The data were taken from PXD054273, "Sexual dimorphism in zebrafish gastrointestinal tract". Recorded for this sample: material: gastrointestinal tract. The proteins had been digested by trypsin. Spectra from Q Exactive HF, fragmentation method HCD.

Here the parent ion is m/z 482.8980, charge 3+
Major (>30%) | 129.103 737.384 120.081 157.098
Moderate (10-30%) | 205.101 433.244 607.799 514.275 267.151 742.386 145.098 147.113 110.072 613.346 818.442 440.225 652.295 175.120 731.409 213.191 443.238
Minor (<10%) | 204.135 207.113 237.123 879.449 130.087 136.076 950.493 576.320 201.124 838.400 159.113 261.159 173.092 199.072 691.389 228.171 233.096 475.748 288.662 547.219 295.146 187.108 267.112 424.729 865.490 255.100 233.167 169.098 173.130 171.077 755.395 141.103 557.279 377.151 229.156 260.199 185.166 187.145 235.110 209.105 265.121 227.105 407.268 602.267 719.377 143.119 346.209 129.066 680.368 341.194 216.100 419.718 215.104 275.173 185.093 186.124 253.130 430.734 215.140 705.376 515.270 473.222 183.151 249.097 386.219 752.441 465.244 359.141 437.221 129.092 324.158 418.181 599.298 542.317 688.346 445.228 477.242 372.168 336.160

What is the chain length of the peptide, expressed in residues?
Residues: 13.

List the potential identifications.
TMTYAHEVAGPNR
Chance of being right: 0.99

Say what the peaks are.
175.120	y1 +R
386.219	y3 +PN
443.238	y4 +G
514.275	y5 +A
613.346	y6 +V
742.386	y7 +E
879.449	y8 +H
440.225	y8++
950.493	y9 +A
475.748	y9++
557.279	y10++ +Y
607.799	y11++ +T
233.096	b2 +TM
599.298	y11-NH3++
205.101	a2
336.160	int TYA
372.168	int YAH
110.072	H immonium
136.076	Y immonium

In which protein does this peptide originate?
Pyridoxal kinase (pdxka, A0A8M9QJU9), residues 263 to 275.